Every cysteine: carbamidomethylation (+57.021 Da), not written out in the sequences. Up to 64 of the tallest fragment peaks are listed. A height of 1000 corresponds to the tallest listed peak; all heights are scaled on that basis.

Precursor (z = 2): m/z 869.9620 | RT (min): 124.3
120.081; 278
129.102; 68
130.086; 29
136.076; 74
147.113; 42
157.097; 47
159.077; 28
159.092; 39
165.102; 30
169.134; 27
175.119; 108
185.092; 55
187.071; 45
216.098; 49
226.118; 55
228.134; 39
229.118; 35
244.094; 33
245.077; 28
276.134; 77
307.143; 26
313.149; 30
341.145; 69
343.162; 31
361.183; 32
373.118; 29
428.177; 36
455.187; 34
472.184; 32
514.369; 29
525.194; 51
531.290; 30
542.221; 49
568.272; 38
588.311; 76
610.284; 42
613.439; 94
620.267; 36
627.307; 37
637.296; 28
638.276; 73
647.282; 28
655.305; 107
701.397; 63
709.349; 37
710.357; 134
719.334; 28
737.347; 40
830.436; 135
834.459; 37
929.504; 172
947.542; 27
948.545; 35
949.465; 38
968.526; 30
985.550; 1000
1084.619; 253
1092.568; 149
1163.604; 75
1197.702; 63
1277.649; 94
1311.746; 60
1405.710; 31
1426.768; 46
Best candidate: SPQDNLVPCDVLLLR [99%]
Mods: only the fixed ones; Formula: C75H127N21O24S; Theoretical neutral mass: 1737.9084 Da; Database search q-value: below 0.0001; Source protein: Endoplasmic reticulum transmembrane helix translocase (atp13a1, A0A8C4GWJ2); Location: 325-339; Species: Dicentrarchus labrax; Observed mass: 1737.909 Da; Order taken from the database: S1-P2, P8-D10
Fragment annotation:
120.081; 278 "?"
129.102; 68 "?"
130.086; 29 "?"
136.076; 74 "?"
147.113; 42 "?"
157.097; 47 "a2"
159.077; 28 "?"
159.092; 39 "?"
165.102; 30 "?"
169.134; 27 "?"
175.119; 108 "y1"
185.092; 55 "b2"
187.071; 45 "?"
216.098; 49 "internal QD-CO"
226.118; 55 "internal PQ"
228.134; 39 "internal NL"
229.118; 35 "?"
244.094; 33 "internal QD"
245.077; 28 "?"
276.134; 77 "?"
307.143; 26 "?"
313.149; 30 "b3"
341.145; 69 "internal PQD"
343.162; 31 "internal DNL"
361.183; 32 "?"
373.118; 29 "internal PCD"
428.177; 36 "b4"
455.187; 34 "internal PQDN"
472.184; 32 "internal VPCD"
514.369; 29 "y4"
525.194; 51 "b5-NH3"
531.290; 30 "?"
542.221; 49 "b5"
568.272; 38 "internal PQDNL"
588.311; 76 "?"
610.284; 42 "?"
613.439; 94 "y5"
620.267; 36 "?"
627.307; 37 "a6"
637.296; 28 "b6-H2O"
638.276; 73 "b6-NH3"
647.282; 28 "?"
655.305; 107 "b6"
701.397; 63 "?"
709.349; 37 "?"
710.357; 134 "?"
719.334; 28 "?"
737.347; 40 "b7-NH3"
830.436; 135 "?"
834.459; 37 "?"
929.504; 172 "?"
947.542; 27 "?"
948.545; 35 "?"
949.465; 38 "?"
968.526; 30 "y8-NH3"
985.550; 1000 "y8"
1084.619; 253 "y9"
1092.568; 149 "?"
1163.604; 75 "?"
1197.702; 63 "y10"
1277.649; 94 "?"
1311.746; 60 "y11"
1405.710; 31 "?"
1426.768; 46 "y12"
Apparently also in the isolation window: DAFQNAYVELGGLGER (2+, m/z 869.93): 187.07 -> b2, 361.18 -> y3, 531.29 -> y5, 588.31 -> y6, 647.28 -> b6, 701.40 -> y7, 830.44 -> y8, 929.50 -> y9, 1092.57 -> y10, 1163.60 -> y11, 1277.65 -> y12, 1405.71 -> y13

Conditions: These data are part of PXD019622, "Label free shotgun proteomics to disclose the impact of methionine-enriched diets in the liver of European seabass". Derived from Dicentrarchus labrax. Recorded for this sample: material: liver; time: 85 days of feeding. The sample was digested using trypsin. The measurements were made on Q Exactive.